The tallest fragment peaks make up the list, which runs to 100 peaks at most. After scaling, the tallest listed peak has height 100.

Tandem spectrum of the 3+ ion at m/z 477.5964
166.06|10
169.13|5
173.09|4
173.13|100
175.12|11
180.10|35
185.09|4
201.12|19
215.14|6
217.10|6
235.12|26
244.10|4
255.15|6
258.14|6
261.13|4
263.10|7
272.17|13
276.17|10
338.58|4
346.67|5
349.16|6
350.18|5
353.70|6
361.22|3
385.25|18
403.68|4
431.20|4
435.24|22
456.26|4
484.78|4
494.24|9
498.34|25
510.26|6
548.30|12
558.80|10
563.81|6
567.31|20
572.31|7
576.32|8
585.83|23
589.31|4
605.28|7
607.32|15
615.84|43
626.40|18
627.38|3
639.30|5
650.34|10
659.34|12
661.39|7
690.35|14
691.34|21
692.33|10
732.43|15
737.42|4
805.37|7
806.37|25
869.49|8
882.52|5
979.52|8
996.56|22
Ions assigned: {"175.12": "y(1)", "272.17": "y(2)", "385.25": "y(3)", "498.34": "y(4)", "626.40": "y(5)", "882.52": "y(7)", "996.56": "y(8)", "567.31": "y(9)++", "615.84": "y(10)++", "201.12": "b(2)", "255.15": "y(2)-NH3", "737.42": "y(6)-NH3", "979.52": "y(8)-NH3", "558.80": "y(9)-NH3++", "607.32": "y(10)-NH3++", "173.13": "a(2)", "235.12": "int PH", "349.16": "int PHN", "605.28": "int PHNQQ"}
Candidate: SLPHNQQQLLPR, confident, 99%
Modifications: none | Error: -8.1 ppm | Measured neutral mass: 1429.767 Da | Order not fixed by the main ion series: S1-L2

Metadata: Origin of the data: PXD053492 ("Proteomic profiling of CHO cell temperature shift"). The sample was taken from Cricetulus griseus. Recorded for this sample: strain: CHO-K1 (monoclonal antibody producing); material: cells; medium: SFM-II; treatment: temperature shift to 31 °C. The peptides result from digestion with trypsin. Instrument = Orbitrap Eclipse; fragmentation = HCD.